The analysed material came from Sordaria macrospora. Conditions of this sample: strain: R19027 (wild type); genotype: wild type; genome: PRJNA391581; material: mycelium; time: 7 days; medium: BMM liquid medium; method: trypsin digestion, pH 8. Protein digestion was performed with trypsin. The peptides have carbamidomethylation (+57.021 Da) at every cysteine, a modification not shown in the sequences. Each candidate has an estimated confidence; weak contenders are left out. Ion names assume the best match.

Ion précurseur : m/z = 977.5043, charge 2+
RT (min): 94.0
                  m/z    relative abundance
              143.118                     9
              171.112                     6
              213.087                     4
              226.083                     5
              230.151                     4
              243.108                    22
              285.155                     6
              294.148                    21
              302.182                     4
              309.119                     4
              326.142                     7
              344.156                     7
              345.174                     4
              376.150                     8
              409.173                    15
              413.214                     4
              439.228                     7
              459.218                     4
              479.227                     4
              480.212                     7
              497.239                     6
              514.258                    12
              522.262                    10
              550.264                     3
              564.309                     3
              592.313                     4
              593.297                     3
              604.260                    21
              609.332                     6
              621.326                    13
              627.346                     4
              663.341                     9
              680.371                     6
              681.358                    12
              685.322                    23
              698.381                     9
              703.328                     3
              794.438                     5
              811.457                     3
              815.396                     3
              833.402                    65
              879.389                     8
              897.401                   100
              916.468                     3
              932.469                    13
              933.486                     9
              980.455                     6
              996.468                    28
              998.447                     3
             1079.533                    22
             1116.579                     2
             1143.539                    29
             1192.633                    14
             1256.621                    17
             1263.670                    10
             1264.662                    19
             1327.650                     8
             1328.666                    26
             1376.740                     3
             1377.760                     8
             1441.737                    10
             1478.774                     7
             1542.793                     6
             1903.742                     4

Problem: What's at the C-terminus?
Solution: Lysine, K.

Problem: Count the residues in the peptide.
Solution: 17 residues long.

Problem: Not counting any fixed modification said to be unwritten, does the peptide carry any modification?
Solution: Yes, it is modified: oxidation on M16.

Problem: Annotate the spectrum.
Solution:
143.118 a2
171.112 b2
213.087 internal PD
230.151 y2-CH4SO
243.108 internal NQ
285.155 b3
294.148 y2
326.142 internal NQT-H2O
344.156 internal NQT
345.174 y3-CH4SO
376.150 internal PDY
409.173 y3
413.214 b4
497.239 b5-NH3
514.258 b5
522.262 y4
604.260 internal PDYLD
609.332 b6-H2O
621.326 y5-CH4SO
627.346 b6
680.371 b7-H2O
681.358 b7-NH3
685.322 y5
698.381 b7
794.438 b8-NH3
811.457 b8
833.402 y7-CH4SO
879.389 y7-H2O
897.401 y7
932.469 y8-CH4SO
996.468 y8
1079.533 y9-CH4SO
1143.539 y9
1256.621 y10
1327.650 y11
1376.740 y12-CH4SO

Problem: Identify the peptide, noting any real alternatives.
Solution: GINQTLALFVPDYLDM(ox)K
Probability correct: 0.99

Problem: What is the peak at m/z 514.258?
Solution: That's b5 at m/z 514.258, in other words the first 5 residues (GINQT), charge 1+.

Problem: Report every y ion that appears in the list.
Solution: y2, y3, y4, y5, y7, y8, y9, y10 and y11.